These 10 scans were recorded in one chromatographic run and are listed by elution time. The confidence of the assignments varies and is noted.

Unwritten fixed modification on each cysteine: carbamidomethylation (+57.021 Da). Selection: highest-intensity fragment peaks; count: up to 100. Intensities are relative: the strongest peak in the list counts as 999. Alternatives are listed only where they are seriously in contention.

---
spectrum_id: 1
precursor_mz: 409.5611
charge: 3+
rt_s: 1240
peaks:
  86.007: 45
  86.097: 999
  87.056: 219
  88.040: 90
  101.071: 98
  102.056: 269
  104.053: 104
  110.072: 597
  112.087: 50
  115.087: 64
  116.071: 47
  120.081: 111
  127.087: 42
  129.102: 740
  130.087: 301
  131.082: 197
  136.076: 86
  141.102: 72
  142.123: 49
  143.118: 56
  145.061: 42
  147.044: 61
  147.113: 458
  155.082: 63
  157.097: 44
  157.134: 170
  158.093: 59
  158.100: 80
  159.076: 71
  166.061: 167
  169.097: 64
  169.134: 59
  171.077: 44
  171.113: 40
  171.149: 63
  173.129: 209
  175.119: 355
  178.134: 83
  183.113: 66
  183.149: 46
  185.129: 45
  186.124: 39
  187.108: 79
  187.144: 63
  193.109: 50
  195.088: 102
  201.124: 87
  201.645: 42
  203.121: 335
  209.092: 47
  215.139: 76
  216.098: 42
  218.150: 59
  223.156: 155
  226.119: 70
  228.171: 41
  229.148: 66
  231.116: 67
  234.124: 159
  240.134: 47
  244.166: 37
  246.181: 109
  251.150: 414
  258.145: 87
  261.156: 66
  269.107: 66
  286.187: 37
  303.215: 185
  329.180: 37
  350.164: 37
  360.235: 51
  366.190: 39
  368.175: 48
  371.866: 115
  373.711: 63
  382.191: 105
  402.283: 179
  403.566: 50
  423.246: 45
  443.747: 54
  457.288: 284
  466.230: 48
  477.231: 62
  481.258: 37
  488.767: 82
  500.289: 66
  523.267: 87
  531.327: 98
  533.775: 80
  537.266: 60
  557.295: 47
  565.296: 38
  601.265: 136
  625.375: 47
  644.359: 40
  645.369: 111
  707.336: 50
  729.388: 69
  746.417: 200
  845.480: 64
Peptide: LHMVTNEVKR (99%)
Formula: C52H91N17O15S; Precursor mass error: +1.1 ppm; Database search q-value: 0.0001
Interpreted peaks: y1 at 175.119; y2 at 303.215; y3 at 402.283; y3(2+) at 201.645; y4 at 531.327; y5 at 645.369; y6 at 746.417; y6(2+) at 373.711; y7 at 845.480; y7(2+) at 423.246; y8(2+) at 488.767; y9(2+) at 557.295; y9(3+) at 371.866; b2 at 251.150; b3 at 382.191; b4 at 481.258; y1-NH3 at 158.093; y2-NH3 at 286.187; y6-NH3 at 729.388; a2 at 223.156; internal HMV at 368.175; imm(L/I) at 86.097; imm(N) at 87.056; imm(E) at 102.056; imm(M) at 104.053; imm(H) at 110.072; imm(R-NH3) at 112.087

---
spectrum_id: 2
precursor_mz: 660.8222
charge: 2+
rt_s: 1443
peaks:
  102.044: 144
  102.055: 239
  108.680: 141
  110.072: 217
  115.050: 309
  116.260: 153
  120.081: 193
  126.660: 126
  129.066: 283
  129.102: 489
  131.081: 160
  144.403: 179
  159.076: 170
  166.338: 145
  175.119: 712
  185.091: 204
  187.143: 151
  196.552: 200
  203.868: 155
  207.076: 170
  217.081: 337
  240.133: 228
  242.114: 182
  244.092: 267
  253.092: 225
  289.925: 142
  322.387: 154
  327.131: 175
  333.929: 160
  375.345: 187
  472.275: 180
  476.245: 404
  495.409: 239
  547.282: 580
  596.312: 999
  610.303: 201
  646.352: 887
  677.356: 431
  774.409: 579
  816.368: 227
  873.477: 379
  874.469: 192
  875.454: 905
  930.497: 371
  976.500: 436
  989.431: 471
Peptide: GGETTTQVASVDR (99%)
Formula: C52H89N17O23; Precursor mass error: -1.4 ppm; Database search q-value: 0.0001
Interpreted peaks: y1 at 175.119; y4 at 476.245; y5 at 547.282; y6 at 646.352; y7 at 774.409; y8 at 875.454; y9 at 976.500; b2 at 115.050; b3 at 244.092; b4-H2O at 327.131; imm(E) at 102.055

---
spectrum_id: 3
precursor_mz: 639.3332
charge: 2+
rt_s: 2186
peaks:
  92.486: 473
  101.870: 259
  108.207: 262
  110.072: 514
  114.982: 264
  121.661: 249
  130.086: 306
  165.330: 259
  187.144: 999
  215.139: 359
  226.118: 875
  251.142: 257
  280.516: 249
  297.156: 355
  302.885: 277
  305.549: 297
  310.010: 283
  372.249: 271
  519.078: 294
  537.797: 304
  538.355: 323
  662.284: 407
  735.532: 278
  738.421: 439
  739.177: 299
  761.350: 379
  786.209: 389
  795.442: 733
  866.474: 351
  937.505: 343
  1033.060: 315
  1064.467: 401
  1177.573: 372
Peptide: GEPGAAGPLGPAGAR (90%)
Formula: C54H88N18O18; Precursor mass error: -0.4 ppm; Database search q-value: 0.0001
Interpreted peaks: y8 at 738.421; y9 at 795.442; y10 at 866.474; y11 at 937.505; y13-NH3(2+) at 537.797

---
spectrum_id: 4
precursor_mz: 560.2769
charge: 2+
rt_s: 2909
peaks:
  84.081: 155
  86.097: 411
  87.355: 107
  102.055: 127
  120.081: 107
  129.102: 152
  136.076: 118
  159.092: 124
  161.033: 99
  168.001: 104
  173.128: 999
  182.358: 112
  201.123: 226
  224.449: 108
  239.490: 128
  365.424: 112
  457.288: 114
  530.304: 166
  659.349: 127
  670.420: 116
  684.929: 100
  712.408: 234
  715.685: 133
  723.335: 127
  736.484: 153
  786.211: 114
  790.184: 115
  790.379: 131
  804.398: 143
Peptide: SLEMENAGLR (90%)
Formula: C45H78N14O17S; Precursor mass error: +0.2 ppm; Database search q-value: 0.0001
Interpreted peaks: y5 at 530.304; y6 at 659.349; y7 at 790.379; b2 at 201.123; a2 at 173.128; imm(L/I) at 86.097; imm(E) at 102.055

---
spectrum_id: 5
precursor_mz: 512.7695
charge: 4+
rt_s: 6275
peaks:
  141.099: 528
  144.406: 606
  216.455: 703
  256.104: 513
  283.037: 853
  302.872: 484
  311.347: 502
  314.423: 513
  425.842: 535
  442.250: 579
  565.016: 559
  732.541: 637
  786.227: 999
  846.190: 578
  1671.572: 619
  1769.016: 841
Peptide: DGAALGLTLAFVWNRNSDK (60%)
Interpreted peaks: -

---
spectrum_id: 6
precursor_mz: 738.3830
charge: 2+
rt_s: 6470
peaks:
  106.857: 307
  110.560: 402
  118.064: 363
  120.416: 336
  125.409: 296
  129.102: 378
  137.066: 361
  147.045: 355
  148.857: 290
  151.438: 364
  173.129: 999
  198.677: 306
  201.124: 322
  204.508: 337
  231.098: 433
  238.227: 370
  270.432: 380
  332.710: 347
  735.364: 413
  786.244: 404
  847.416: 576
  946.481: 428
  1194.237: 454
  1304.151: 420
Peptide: SLTEVVNELTENK (90%)
Formula: C62H106N16O25; Precursor mass error: -0.0 ppm; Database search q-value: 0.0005
Interpreted peaks: y7 at 847.416; y8 at 946.481; b2 at 201.124; y1-H2O at 129.102; a2 at 173.129

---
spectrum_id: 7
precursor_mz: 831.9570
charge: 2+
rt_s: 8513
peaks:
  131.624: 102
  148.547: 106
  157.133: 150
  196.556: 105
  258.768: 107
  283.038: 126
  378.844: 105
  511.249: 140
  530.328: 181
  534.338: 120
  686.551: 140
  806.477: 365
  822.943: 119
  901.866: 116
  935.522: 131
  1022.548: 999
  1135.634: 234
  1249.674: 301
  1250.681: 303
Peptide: IATQNLSEYLELLR (90%)
Formula: C74H123N19O24; Precursor mass error: +0.4 ppm; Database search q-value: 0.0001
Interpreted peaks: y4 at 530.328; y6 at 806.477; y7 at 935.522; y8 at 1022.548; y9 at 1135.634; y10 at 1249.674; b5-NH3 at 511.249; a2 at 157.133; precursor-H2O(2+) at 822.943; y10+i at 1250.681

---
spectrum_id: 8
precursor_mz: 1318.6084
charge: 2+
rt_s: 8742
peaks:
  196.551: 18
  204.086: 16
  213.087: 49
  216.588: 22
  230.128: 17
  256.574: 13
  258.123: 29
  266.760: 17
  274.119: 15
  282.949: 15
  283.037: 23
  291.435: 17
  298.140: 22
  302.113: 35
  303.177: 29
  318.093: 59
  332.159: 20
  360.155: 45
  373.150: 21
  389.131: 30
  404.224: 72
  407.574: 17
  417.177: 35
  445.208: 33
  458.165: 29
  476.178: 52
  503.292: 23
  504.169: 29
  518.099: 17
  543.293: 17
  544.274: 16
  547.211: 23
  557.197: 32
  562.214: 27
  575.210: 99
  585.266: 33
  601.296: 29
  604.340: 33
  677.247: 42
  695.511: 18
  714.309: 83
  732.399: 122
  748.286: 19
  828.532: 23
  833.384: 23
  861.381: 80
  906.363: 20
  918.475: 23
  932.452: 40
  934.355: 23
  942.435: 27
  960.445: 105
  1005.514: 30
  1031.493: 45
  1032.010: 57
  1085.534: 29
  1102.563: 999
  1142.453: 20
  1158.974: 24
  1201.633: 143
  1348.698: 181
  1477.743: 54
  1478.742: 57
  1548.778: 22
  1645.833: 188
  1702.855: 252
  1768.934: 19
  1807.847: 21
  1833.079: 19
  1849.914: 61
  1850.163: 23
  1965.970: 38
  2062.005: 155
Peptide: SDDWAPDFGPAEFVPSWGATVTGAR (99%)
Formula: C120H166N30O38; Precursor mass error: +1.6 ppm; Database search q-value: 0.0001
Interpreted peaks: y3 at 303.177; y4 at 404.224; y5 at 503.292; y6 at 604.340; y8 at 732.399; y9 at 918.475; y10 at 1005.514; y11 at 1102.563; y12 at 1201.633; y13 at 1348.698; y14 at 1477.743; y15 at 1548.778; y16 at 1645.833; y17 at 1702.855; y18 at 1849.914; y20 at 2062.005; b3 at 318.093; b4 at 504.169; b5 at 575.210; b8 at 934.355; y11-NH3 at 1085.534; b5-H2O at 557.197; a4 at 476.178; a5 at 547.211; a8 at 906.363; internal PD at 213.087; internal WA-CO at 230.128; internal WA at 258.123; internal SW at 274.119; internal PAE at 298.140; internal DW at 302.113; internal PDF at 360.155; internal DWA at 373.150; internal PDFG at 417.177; internal PAEF at 445.208; internal PAEFV at 544.274; internal PDFGPA at 585.266; y14+i at 1478.742

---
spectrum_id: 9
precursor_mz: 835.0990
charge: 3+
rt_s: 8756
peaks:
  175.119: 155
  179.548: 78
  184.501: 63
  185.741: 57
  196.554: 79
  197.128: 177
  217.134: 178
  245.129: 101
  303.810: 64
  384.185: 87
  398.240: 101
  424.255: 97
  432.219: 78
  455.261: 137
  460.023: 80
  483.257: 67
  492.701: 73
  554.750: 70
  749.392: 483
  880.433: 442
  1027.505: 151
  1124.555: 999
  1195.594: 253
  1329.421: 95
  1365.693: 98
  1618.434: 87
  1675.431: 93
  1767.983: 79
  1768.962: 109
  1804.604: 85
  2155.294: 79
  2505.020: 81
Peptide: ATNPVIMVGPGTGIAPFMGFIQER (90%)
Formula: C113H179N29O31S2; Precursor mass error: -0.5 ppm; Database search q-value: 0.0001
Interpreted peaks: y1 at 175.119; y3 at 432.219; y6 at 749.392; y7 at 880.433; y8 at 1027.505; y9 at 1124.555; y12 at 1365.693; b4 at 384.185; b5 at 483.257; a5 at 455.261; internal PV at 197.128; internal PF-CO at 217.134; internal PF at 245.129; internal NPVI at 424.255

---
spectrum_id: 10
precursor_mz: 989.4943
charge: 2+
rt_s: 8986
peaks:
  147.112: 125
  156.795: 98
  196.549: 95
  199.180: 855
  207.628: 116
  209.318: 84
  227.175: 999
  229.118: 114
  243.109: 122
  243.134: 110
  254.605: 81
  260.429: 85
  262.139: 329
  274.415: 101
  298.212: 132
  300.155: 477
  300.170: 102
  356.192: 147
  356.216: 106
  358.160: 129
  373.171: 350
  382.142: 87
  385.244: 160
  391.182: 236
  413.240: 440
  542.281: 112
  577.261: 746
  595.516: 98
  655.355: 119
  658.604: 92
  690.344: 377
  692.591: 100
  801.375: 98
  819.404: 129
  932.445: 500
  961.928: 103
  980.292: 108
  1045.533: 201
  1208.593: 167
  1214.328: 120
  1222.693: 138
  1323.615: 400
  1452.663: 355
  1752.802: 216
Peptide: LLADLEDYLNQLWEDK (99%)
Formula: C90H136N20O30; Precursor mass error: +0.5 ppm; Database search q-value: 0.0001
Interpreted peaks: y1 at 147.112; y2 at 262.139; y3 at 391.182; y4 at 577.261; y5 at 690.344; y7 at 932.445; y8 at 1045.533; y9 at 1208.593; y10 at 1323.615; y11 at 1452.663; b2 at 227.175; b3 at 298.212; b4 at 413.240; y3-H2O at 373.171; y6-NH3 at 801.375; a2 at 199.180; a4 at 385.244; internal DL at 229.118; internal NQ at 243.109; internal LE at 243.134; internal LAD at 300.155; internal LW at 300.170; internal LNQ at 356.192; internal DLE at 358.160

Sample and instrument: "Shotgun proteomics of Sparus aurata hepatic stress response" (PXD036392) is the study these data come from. The sample originates from Sparus aurata. The sample: material: liver; trial: hypoxia; time: 48 h. Protease for the digest: trypsin. For these measurements the instrument was Q Exactive.